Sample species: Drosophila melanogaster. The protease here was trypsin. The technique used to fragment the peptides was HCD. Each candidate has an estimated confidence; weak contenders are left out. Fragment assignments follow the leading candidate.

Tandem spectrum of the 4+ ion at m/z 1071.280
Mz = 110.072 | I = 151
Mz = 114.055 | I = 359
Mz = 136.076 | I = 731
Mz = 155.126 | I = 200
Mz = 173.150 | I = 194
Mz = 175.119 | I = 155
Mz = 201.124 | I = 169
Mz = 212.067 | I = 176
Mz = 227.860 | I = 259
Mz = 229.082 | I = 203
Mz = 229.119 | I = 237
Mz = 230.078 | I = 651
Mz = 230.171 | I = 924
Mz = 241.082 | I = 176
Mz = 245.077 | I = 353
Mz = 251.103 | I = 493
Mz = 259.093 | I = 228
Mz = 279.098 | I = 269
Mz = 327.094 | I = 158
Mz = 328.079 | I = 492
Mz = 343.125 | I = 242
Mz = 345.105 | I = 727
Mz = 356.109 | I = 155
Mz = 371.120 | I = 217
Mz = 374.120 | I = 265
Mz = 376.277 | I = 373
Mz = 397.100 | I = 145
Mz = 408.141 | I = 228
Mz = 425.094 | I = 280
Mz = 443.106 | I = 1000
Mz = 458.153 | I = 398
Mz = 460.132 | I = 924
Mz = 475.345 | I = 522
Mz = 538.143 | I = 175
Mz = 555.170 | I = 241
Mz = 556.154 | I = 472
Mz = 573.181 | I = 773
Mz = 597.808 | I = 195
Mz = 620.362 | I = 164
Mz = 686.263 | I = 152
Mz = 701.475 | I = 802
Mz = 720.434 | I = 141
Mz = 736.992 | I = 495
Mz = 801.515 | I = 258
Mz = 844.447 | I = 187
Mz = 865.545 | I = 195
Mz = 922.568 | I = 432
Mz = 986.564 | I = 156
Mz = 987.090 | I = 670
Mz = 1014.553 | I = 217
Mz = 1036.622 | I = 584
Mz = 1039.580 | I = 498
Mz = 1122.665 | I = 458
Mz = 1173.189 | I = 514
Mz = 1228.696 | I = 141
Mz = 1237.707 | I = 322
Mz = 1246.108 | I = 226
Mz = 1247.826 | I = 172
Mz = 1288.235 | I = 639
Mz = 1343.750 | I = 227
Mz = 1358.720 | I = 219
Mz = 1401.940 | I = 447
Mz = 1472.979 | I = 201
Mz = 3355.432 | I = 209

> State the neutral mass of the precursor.
4281.091 Da, where the mass equals 4 times (m/z − 1.00728).

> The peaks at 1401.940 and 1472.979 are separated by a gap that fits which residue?
Spacing 71.039 -> alanine (A), residue mass 71.037.

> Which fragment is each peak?
114.06,b1
136.08,immonium Y
201.12,int DL-CO
229.08,b2
229.12,int DL
230.08,int DN
230.17,intact tag
241.08,int EE-H2O
245.08,int ED
251.10,int DY-CO
259.09,int EE
279.10,int DY
343.13,b3
345.11,int DND
356.11,int EDE-H2O
374.12,int EDE
376.28,y1
408.14,int DYE
458.15,b4
460.13,int DNDD
475.35,y2
555.17,b5-H2O
556.15,b5-NH3
573.18,b5
686.26,b6
701.48,y6 2+
736.99,y7 2+
801.52,y8 2+
865.55,y9 2+
922.57,y10 2+
987.09,y11 2+
1036.62,y12 2+
1122.67,y14 2+
1173.19,y15 2+
1228.70,y16-H2O 2+
1237.71,y16 2+
1288.24,y17 2+
1343.75,y18-NH3 2+
1401.94,y6
1472.98,y7

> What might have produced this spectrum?
[+42.0106]-ADNDDLLDYEDEEQTETTAVENQEAPK[+229.1629]K[+229.1629]DVK[+229.1629] 0.99

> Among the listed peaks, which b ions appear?
b1, b2, b3, b4, b5 and b6.